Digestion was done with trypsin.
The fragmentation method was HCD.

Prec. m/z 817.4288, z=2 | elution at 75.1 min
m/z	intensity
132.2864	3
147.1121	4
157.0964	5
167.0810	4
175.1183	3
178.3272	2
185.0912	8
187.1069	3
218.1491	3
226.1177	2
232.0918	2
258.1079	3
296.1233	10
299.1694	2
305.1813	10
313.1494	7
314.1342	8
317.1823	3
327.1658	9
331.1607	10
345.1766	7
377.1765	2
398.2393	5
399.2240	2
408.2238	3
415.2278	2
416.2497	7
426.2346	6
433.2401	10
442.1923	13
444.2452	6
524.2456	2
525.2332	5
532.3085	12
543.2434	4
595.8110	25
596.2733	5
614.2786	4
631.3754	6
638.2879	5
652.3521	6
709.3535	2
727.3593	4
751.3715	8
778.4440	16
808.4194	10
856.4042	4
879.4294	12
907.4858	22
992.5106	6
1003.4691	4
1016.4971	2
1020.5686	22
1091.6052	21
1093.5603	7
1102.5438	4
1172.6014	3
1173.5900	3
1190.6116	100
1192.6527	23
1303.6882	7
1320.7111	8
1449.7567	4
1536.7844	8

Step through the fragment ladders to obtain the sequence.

The precursor's neutral mass is 1632.843 Da, given m/z 817.4288 and charge 2+.

y ions in order from the C-terminus, measured from water plus a proton (19.018):
y1 175.1183: +156.1005 = R
y3 377.1765: +202.0582 = a gap (could be A + M, or D + S, in either order)
y4 524.2456: +147.0691 = F
y5 638.2879: +114.0423 = N
y6 751.3715: +113.0836 = L/I
y7 879.4294: +128.0579 = Q
y8 992.5106: +113.0812 = L/I
y9 1093.5603: +101.0497 = T
y10 1190.6116: +97.0513 = P
y11 1303.6882: +113.0766 = L/I
Spacing between the final y ion and MH+: 330.16 = a stretch that the mass alone does not identify

Reading from the N-terminal end, the b series starts at a proton (1.007):
b2 187.1069: +186.0996 = a gap (could be S + V, in either order)
b4 331.1607: +144.0538 = a gap (could be G + S, in either order)
b5 444.2452: +113.0845 = L/I

Together the steps give [gap 186.0996][gap 144.0538]LPTLQLNF[gap 202.0582]R, with each open stretch written as its mass. Leu and Ile weigh the same, so both are written L.

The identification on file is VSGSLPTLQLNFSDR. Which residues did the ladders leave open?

186.0996: VS, 186.100 by calculation
144.0538: GS, 144.053 by calculation
202.0582: SD, 202.059 by calculation
Peptide mass: 1632.847 Da (calculated).

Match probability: 0.99
Fragment annotation: 175.1183 (y1), 187.1069 (b2), 226.1177 (b3-H2O), 232.0918 (int. SGS), 313.1494 (b4-H2O), 331.1607 (b4), 345.1766 (int. SGSL), 377.1765 (y3), 399.2240 (int. SLPT), 416.2497 (a5), 426.2346 (b5-H2O), 444.2452 (b5), 524.2456 (y4), 595.8110 (y10²⁺), 638.2879 (y5), 652.3521 (y11²⁺), 751.3715 (y6), 808.4194 (precursor-H2O²⁺), 879.4294 (y7), 992.5106 (y8), 1093.5603 (y9), 1172.6014 (y10-H2O), 1173.5900 (y10-NH3), 1190.6116 (y10), 1303.6882 (y11)